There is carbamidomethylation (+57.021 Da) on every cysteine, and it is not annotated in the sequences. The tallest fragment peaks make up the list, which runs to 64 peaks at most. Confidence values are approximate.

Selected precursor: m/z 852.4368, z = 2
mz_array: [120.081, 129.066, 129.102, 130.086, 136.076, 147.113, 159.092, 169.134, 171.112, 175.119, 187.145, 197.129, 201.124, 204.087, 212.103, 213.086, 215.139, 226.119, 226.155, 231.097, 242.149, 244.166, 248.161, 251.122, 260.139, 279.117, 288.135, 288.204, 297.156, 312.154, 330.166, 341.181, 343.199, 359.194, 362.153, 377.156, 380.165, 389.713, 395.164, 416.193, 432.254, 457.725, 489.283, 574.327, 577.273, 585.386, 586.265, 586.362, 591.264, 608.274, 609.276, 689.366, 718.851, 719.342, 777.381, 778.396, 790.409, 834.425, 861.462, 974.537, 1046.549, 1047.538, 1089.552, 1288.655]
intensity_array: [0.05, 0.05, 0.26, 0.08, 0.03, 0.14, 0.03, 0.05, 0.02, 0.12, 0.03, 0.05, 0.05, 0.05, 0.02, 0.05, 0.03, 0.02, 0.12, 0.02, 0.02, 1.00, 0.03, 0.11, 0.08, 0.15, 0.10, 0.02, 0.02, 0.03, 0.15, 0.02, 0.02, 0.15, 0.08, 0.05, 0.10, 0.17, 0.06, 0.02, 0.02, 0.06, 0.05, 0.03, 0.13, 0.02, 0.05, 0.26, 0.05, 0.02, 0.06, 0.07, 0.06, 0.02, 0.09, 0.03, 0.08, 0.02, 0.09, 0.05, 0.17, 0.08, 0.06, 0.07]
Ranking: {"TWQAQDLATPQAFAR": "very strong, 99%"}
Calculated mass: 1702.8427 Da | Precursor error: +9.6 ppm | Protein: NAD-dependent protein deacylase sirtuin-5, mitochondrial (SIRT5, A0ABI7Y312) | Position in protein: 79-93 | Precursor neutral mass: 1702.859 Da | Order not shown by the fragments: T1-W2, A4-Q5, P10-A14
Fragment annotation: 120.081: F immonium | 159.092: W immonium | 175.119: y1 | 260.139: a2 | 288.135: b2 | 416.193: b3 | 689.366: y6 | 790.409: y7 | 861.462: y8 | 974.537: y9 | 1089.552: y10 | 1288.655: y12

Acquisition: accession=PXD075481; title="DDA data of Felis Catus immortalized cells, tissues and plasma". This one is from Felis catus. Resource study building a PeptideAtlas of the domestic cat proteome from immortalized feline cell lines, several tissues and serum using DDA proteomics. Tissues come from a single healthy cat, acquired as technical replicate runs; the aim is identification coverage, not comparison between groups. Conditions of this sample: material: brain tissue; health: healthy. The proteins were cleaved with trypsin. The spectra come from Q Exactive HF, and fragmentation was by HCD.